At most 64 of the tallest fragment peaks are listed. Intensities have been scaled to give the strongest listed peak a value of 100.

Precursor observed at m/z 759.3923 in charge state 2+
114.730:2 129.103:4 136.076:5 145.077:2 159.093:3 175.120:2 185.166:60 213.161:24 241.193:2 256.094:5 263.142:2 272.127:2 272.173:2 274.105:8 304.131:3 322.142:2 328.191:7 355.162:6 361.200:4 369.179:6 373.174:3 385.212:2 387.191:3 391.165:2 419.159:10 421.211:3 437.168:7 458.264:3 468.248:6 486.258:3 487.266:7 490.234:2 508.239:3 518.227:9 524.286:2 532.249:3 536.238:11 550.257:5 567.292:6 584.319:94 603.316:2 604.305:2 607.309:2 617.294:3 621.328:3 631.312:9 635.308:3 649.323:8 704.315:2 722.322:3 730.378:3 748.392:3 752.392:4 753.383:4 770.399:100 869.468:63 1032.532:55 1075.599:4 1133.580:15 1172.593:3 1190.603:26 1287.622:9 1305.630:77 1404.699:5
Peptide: IVDGTYVWPGTGPR (99%)
Modifications: none | Bond coverage: 11 of 13 | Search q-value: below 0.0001 | Protein: Carbamoyl phosphate synthase small chain (carA, A0A4P6HKM2) | Precursor neutral mass: 1516.770 Da
Ion assignments: Imm-Y at 136.076, Imm-W at 159.093, y1 at 175.120, a2 at 185.166, b2 at 213.161, internal DGT-H2O at 256.094, internal YV at 263.142, internal VDG at 272.127, y2 at 272.173, internal DGT at 274.105, internal GTY-H2O at 304.131, internal GTY at 322.142, b3 at 328.191, internal VDGT at 373.174, b4 at 385.212, internal GTYV at 421.211, internal DGTY at 437.168, a5 at 458.264, b5-H2O at 468.248, b5 at 486.258, y5 at 487.266, y10²⁺ at 567.292, y6 at 584.319, a6 at 621.328, b6-H2O at 631.312, b6 at 649.323, b7-H2O at 730.378, b7 at 748.392, y7-H2O at 752.392, y7 at 770.399, y8 at 869.468, y9 at 1032.532, y10 at 1133.580, y11-H2O at 1172.593, y11 at 1190.603, y12-H2O at 1287.622, y12 at 1305.630, y13 at 1404.699

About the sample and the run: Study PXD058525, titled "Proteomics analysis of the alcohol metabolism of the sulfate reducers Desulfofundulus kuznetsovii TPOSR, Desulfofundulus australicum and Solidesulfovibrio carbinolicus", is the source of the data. The sample: material: cells; genotype: wild type; treatment: electron donor: ethanol; dose: 20 mM; medium: sulfate basal medium with cobalt and vitamin B12; time: mid-exponential phase. Protein digestion was performed with trypsin. Recorded with HCD fragmentation (instrument: Orbitrap Exploris 480).